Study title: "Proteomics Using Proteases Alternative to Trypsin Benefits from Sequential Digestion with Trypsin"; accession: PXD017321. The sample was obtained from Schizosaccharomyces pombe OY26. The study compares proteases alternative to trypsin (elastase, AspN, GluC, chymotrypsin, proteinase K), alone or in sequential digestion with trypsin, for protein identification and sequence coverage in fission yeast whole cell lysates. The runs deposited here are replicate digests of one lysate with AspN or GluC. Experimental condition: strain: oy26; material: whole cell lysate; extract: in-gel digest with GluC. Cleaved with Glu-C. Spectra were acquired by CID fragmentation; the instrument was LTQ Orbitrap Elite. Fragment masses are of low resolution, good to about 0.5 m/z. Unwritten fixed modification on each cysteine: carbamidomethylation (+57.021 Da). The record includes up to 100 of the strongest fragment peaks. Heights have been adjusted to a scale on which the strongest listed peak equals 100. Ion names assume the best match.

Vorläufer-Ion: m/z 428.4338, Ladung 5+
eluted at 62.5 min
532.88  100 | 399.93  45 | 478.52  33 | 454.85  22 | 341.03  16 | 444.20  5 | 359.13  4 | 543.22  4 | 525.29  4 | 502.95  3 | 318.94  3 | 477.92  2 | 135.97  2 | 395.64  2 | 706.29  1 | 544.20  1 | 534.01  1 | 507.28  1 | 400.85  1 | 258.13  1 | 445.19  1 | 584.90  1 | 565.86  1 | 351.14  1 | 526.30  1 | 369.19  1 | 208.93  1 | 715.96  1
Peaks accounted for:
mz,ion
454.85,y13^3
478.52,y14^3
532.88,y15^3
444.20,b5
543.22,b6
525.29,b6-H2O
359.13,a4
445.19,b5+i
526.30,b6-H2O+i
544.20,b6+i
Proposed peptide: LGSEGVYAGAHAGKYIKAAKF (confidence 90%)
Chemical formula: C99H152N26O27
Calculated mass: 2137.1320 Da
Error: +0.3 ppm
Backbone bonds with an ion: 4 of 20
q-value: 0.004
Protein: Enolase 1-1 (eno101, P40370)
Measured neutral mass: 2137.133 Da
Order not shown by the fragments: L1-G5, G9-F21